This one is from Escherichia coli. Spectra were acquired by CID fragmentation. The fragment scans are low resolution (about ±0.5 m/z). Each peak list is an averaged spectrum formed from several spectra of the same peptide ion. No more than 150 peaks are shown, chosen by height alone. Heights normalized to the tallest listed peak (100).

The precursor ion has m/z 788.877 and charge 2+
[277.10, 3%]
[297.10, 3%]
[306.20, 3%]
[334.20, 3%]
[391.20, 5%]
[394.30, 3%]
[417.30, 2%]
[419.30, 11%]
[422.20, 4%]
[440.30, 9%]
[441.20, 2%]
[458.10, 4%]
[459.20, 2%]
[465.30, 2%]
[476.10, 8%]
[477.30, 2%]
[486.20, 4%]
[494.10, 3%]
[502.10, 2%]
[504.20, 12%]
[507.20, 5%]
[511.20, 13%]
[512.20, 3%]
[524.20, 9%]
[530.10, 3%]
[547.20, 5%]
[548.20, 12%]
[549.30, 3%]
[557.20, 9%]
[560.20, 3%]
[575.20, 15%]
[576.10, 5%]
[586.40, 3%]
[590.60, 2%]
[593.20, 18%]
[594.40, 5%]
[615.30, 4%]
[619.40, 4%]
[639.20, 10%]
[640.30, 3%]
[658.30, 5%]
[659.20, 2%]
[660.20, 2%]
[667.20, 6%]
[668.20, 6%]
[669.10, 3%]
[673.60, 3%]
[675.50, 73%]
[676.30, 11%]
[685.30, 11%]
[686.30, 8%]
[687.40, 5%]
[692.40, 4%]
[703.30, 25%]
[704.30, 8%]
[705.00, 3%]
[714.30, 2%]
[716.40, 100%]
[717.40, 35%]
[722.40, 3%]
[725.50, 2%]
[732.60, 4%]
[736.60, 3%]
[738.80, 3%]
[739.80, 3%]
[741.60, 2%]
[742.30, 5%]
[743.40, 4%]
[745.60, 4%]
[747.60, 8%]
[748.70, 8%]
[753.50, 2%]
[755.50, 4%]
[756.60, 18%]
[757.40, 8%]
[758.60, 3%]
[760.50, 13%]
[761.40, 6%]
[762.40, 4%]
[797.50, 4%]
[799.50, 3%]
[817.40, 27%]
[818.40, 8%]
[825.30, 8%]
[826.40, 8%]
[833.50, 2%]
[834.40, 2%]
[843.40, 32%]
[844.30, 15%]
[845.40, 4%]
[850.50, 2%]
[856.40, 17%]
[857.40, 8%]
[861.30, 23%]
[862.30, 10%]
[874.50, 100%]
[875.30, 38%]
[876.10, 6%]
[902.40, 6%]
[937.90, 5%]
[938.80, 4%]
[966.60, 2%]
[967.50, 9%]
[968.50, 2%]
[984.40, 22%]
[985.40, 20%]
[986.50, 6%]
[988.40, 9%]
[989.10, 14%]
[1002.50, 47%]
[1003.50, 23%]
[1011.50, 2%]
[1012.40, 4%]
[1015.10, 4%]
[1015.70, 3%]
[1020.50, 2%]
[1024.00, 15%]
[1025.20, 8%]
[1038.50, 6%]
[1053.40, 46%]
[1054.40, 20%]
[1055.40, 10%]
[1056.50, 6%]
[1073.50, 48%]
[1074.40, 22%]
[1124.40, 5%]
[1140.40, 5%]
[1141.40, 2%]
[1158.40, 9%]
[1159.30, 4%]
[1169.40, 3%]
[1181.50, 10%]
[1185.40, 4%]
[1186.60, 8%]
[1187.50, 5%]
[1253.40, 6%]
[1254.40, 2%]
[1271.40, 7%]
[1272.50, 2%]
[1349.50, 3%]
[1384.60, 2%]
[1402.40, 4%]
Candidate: GGEM(+15.99)IAQGTPAEIMR (very high, 99%)
PTMs: oxidation on M4; Intensity explained: 48%; Bonds covered: 10 of 14; Species: Escherichia coli; Stretches of unproven order: G1-M4, M14-R15
Assignments: y2 at 306.20, b4 at 391.20, y3 at 419.30, b5-H2O at 486.20, b5 at 504.20, a6 at 547.20, y4 at 548.20, y4 13C at 549.30, b6-H2O at 557.20, b6 at 575.20, b6 13C at 576.10, y5 at 619.40, b7-H2O at 685.30, b7 at 703.30, b7 13C at 704.30, y6 at 716.40, y6 13C at 717.40, b8-H2O at 742.30, y14++ or b8 at 760.50, y7 at 817.40, y7 13C at 818.40, b9-H2O at 843.40, y8-H2O at 856.40, b9 at 861.30, b9 13C at 862.30, y8 at 874.50, y9 at 1002.50, y9 13C at 1003.50, b11-H2O at 1011.50, b11-NH3 at 1012.40, y10 at 1073.50, y10 13C at 1074.40, b12-H2O at 1140.40, b12 at 1158.40, b12 13C at 1159.30, y11 at 1186.60, y11 13C at 1187.50, b14-H2O at 1384.60